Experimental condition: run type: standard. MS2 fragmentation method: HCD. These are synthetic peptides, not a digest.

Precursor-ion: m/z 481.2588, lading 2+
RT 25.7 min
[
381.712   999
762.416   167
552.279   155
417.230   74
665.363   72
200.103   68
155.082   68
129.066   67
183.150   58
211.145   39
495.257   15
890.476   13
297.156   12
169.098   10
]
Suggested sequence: AGAPLGGSGFK 0.99
Modifications: none | Chemical formula: C43H68N12O13 | Calculated monoisotopic mass: 960.5029 Da | Residues whose order the peaks leave open: G7-K11
Assignments: b2 = 129.066, internal-AP = 169.098, internal-PL-CO = 183.150, b3 = 200.103, internal-PL = 211.145, b4 = 297.156, y8 2+ = 381.712, y9 2+ = 417.230, y5 = 495.257, y6 = 552.279, y7 = 665.363, y8 = 762.416, y10 = 890.476